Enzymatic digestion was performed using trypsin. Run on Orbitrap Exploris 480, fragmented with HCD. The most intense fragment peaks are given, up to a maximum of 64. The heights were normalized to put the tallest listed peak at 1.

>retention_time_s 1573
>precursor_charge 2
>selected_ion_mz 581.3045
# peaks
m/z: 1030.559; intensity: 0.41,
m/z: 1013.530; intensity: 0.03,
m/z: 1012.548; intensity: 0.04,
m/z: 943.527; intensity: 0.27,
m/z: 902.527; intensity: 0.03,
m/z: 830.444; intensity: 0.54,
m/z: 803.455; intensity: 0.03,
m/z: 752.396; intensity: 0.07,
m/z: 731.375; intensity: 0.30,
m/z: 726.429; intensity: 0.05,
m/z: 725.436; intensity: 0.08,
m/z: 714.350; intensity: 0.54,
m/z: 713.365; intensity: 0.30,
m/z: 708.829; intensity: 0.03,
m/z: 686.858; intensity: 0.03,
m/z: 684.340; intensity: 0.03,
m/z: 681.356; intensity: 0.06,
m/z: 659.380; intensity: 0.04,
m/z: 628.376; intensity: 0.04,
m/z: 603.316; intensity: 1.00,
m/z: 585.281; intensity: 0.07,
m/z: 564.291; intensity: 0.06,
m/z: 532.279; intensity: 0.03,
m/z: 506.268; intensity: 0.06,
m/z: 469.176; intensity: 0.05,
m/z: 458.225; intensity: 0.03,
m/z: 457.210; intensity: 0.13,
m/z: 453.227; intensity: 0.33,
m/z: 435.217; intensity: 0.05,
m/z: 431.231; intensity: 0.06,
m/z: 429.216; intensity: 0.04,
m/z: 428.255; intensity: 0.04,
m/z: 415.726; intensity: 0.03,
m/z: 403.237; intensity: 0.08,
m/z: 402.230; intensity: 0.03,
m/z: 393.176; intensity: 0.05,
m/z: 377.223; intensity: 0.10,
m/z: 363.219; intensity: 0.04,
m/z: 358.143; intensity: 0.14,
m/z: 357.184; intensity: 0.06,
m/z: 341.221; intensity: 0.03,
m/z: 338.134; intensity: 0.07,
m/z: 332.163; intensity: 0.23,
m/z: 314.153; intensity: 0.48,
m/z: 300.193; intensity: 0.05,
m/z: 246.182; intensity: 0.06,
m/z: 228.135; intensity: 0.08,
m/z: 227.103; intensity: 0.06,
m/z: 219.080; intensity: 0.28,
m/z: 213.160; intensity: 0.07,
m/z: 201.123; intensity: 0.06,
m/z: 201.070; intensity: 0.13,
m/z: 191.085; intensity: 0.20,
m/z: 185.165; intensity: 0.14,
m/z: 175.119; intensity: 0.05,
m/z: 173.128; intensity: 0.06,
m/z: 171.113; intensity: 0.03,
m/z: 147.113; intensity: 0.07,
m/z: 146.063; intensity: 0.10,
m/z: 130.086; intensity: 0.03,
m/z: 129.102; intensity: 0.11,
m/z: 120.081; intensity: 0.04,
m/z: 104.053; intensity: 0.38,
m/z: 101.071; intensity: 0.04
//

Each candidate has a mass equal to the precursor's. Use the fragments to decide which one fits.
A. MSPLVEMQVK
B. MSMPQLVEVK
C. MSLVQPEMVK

Answer: C, MSLVQPEMVK. The counts of b and y ions that match are 6 for A, 5 for B and 13 for C.

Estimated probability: 0.99
Peak labels:
147.113,y1
246.182,y2
377.223,y3
506.268,y4
603.316,y5
731.375,y6
830.444,y7
415.726,y7^2
943.527,y8
1030.559,y9
219.080,b2
332.163,b3
431.231,b4
129.102,y1-18
130.086,y1-17
713.365,y6-18
714.350,y6-17
357.184,y6-18^2
1012.548,y9-18
1013.530,y9-17
201.070,b2-18
314.153,b3-18
191.085,a2
403.237,a4
173.128,internal SL-28
185.165,internal LV-28
201.123,internal SL
213.160,internal LV
227.103,internal PE
228.135,internal VQ
300.193,internal SLV
341.221,internal LVQ
358.143,internal PEM
457.210,internal PEMV
101.071,Imm-Q
104.053,Imm-M